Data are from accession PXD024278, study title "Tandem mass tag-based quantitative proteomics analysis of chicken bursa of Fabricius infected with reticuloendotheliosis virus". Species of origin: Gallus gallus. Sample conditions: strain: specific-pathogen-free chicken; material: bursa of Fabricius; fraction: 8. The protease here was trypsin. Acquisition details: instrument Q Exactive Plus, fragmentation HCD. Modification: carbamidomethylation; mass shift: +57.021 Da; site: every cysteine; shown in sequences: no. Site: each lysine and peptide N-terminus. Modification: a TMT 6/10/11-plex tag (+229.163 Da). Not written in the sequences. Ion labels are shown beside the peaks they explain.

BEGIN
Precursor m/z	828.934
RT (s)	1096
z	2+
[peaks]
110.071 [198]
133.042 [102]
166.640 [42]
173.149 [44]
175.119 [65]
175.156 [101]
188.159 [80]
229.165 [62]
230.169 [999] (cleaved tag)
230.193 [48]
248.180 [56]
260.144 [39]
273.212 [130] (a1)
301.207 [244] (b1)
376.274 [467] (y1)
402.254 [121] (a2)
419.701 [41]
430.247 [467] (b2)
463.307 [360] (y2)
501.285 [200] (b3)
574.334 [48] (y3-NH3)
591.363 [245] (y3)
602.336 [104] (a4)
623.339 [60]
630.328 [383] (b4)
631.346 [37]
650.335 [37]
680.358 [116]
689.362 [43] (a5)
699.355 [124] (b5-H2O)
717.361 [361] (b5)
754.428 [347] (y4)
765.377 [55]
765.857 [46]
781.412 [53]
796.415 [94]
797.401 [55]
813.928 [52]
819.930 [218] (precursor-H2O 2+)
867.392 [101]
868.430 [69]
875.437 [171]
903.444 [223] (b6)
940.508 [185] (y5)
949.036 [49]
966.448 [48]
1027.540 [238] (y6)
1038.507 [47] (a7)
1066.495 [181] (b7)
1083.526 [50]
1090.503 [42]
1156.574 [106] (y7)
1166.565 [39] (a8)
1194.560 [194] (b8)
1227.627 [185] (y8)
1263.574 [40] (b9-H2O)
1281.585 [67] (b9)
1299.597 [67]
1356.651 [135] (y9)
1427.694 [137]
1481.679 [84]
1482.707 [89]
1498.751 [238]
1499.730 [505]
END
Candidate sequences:
1) AEAESWYQSK, 99%
Calculated mass: 1655.8561 Da; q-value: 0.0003; Stretches of unproven order: none